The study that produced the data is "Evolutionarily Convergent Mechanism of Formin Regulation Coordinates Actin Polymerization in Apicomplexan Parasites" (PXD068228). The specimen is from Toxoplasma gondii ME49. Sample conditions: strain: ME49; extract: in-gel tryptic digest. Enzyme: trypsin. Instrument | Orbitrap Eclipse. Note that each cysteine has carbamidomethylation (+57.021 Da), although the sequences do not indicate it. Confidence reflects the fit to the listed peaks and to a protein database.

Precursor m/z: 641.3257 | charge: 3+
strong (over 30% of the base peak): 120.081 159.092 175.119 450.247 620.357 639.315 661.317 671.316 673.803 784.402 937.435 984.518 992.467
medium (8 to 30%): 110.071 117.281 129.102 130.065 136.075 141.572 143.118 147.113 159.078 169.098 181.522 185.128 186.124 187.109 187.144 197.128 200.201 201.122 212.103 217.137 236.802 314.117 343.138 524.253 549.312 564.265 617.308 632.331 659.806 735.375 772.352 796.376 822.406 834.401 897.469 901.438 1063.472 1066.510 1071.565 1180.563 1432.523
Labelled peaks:
175.119 → y1 +R
450.247 → y3 +FQ
549.312 → y4 +V
620.357 → y5 +A
735.375 → y6 +D
822.406 → y7 +S
937.435 → y8 +D
187.109 → b2 +VS
524.253 → y9-H2O²⁺
169.098 → b2-H2O
120.081 → imm(F)
Call: VSSSGLLAAAQDSDAVFQR
Est. probability: 90%
Could also be: nothing close
Molecular formula: C81H132N24O30
Error: +0.6 ppm
Matched intensity: 25%
Bonds covered: 8 of 18
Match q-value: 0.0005
Taxon: Toxoplasma gondii
Measured neutral mass: 1920.955 Da
Order not fixed by the main ion series: V1-S2, S3-Q11, F17-Q18